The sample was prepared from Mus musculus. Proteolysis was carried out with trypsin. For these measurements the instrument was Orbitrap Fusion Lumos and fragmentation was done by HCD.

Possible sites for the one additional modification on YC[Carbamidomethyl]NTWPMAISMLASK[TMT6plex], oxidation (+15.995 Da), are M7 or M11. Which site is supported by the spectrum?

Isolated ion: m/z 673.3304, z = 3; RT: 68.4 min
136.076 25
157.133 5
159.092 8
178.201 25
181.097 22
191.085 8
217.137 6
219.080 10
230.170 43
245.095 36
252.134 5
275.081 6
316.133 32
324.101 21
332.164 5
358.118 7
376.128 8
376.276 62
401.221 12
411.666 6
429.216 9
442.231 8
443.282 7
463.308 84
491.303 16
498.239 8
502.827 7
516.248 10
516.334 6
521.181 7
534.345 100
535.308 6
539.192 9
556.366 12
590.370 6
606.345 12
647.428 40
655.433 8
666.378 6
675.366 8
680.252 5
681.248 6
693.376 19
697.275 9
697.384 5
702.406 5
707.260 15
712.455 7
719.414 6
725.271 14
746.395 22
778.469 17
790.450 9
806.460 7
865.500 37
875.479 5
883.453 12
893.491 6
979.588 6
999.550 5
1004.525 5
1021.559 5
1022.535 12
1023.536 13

Evidence: y5 at 778.469 and y6 at 865.500. Fits M7. Does not fit M11. Result: site M7, YC[Carbamidomethyl]NTWPM[Oxidation]AISMLASK[TMT6plex].

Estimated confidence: very high, 98%
Peak identities: 136.08 imm Y | 159.09 imm W | 191.09 internal M[Oxidation]A-CO | 219.08 internal M[Oxidation]A | 230.17 intact tag | 245.10 internal PM[Oxidation] | 275.08 internal C[Carbamidomethyl]N | 316.13 internal PM[Oxidation]A | 324.10 b2 | 332.16 internal M[Oxidation]AI | 358.12 internal C[Carbamidomethyl]NT-H2O | 376.13 internal C[Carbamidomethyl]NT | 376.28 y1 | 429.22 internal PM[Oxidation]AI | 463.31 y2 | 516.25 internal PM[Oxidation]AIS | 516.33 y3-H2O | 521.18 b4-H2O | 534.35 y3 | 539.19 b4 | 647.43 y4 | 697.28 a5 | 707.26 b5-H2O | 725.27 b5 | 778.47 y5 | 865.50 y6